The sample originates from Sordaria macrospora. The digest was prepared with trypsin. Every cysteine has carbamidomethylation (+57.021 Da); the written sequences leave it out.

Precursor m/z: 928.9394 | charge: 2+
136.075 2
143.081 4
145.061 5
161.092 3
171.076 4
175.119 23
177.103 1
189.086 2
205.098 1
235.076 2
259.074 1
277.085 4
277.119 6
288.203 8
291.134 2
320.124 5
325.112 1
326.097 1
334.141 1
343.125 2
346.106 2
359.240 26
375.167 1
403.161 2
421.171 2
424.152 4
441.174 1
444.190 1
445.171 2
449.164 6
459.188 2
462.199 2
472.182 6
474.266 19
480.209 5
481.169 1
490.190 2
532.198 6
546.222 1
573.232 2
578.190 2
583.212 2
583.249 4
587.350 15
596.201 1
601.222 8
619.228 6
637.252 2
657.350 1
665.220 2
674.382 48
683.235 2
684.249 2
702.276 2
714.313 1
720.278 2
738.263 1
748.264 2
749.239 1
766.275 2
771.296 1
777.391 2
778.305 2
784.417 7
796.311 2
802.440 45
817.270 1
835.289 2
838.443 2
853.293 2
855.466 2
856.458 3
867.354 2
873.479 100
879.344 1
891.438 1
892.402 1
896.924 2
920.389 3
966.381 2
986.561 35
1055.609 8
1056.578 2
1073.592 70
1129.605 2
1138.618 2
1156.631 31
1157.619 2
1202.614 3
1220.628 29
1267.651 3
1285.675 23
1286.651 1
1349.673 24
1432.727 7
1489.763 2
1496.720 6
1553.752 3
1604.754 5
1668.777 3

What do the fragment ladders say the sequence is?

Converting the precursor at m/z 928.9394 (2+) to neutral mass gives 1855.864 Da.

y ions, from the C-terminus, starting at water plus a proton (19.018):
y1 175.119: +156.101 = R
y2 288.203: +113.084 = L/I
y3 359.240: +71.037 = A
y4 474.266: +115.026 = D
y5 587.350: +113.084 = L/I
y6 674.382: +87.032 = S
y7 802.440: +128.058 = Q
y8 873.479: +71.039 = A
y9 986.561: +113.082 = L/I
y10 1073.592: +87.031 = S
y11 1220.628: +147.036 = M(+15.99)
y12 1349.673: +129.045 = E
y14 1553.752: +204.079 = tentatively F + G, order unknown
y15 1668.777: +115.025 = a gap consistent with D
Whole peptide (MH+) minus the last y ion: 188.09 = tentatively S + T, order unknown

Reading the b ions from the N-terminus, with a proton (1.007) as the start:
b2 189.086: +188.079 = tentatively G + M, or S + T, order unknown
b ion 637.252: +448.166 = residues not identified by this step

What the steps support is <gap 188.079><gap 115.025><gap 204.079>EM(+15.99)SLAQSLDALR; they leave the rest open. Leu and Ile weigh the same, so both are written L.

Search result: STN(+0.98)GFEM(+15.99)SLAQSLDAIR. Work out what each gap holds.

Gap 188.079 -> ST (188.080)
Gap 115.025 -> N(+0.98) (115.027)
Gap 204.079 -> GF (204.090)
Its calculated mass is 1855.862 Da, and the precursor gives 1855.864.

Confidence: very strong
What each peak is:
- 161.092: a2
- 171.076: b2-H2O
- 175.119: y1
- 177.103: int(GF-CO)
- 189.086: b2
- 205.098: int(GF)
- 235.076: int(M(+15.99)S)
- 259.074: int(EM(+15.99)-H2O)
- 277.085: int(EM(+15.99))
- 277.119: int(FE)
- 288.203: y2
- 320.124: int(N(+0.98)GF)
- 334.141: int(GFE)
- 343.125: b4-H2O
- 359.240: y3
- 421.171: int(TN(+0.98)GF)
- 424.152: int(FEM(+15.99))
- 449.164: int(N(+0.98)GFE)
- 474.266: y4
- 490.190: b5-H2O
- 587.350: y5
- 637.252: b6
- 657.350: y6-NH3
- 674.382: y6
- 720.278: b7-CH4SO
- 766.275: b7-H2O
- 777.391: y14²⁺
- 802.440: y7
- 855.466: y8-H2O
- 856.458: y8-NH3
- 873.479: y8
- 966.381: b9-H2O
- 986.561: y9
- 1073.592: y10
- 1156.631: y11-CH4SO
- 1202.614: y11-H2O
- 1220.628: y11
- 1285.675: y12-CH4SO
- 1349.673: y12
- 1489.763: y14-CH4SO
- 1553.752: y14
- 1668.777: y15